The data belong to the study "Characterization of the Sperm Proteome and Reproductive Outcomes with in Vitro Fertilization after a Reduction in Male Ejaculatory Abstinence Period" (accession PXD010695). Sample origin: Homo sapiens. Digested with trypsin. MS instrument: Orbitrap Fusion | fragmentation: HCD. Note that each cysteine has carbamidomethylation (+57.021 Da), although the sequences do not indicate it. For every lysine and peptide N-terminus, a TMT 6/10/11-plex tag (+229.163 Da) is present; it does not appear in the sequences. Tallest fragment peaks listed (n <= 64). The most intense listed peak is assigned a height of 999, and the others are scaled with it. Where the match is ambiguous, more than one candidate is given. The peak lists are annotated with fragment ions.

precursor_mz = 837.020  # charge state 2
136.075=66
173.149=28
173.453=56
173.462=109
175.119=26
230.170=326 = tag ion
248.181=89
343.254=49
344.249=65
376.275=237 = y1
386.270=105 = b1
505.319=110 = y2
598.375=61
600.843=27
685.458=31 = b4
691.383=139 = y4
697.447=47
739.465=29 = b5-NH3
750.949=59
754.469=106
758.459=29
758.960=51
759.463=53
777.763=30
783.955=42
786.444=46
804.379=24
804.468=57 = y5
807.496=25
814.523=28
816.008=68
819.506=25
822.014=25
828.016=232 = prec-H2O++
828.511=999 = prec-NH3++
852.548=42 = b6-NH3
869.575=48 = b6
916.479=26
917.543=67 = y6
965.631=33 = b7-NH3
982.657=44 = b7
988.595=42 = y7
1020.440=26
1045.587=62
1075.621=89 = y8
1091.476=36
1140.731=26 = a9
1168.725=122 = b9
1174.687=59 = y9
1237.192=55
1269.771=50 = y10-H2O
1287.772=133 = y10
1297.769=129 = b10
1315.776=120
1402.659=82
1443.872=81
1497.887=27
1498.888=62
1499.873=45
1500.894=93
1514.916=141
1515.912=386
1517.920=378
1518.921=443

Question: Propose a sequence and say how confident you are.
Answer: RLVSALIGEEK
Reliability: almost certain
Further peaks fit a co-eluting peptide: IPSAVGYQPTLATDM[Oxidation]GTMQER/3 at m/z 837.75, with 175.119 is y1, 598.375 is b4, 697.447 is b5, 754.469 is b6, 1045.587 is b8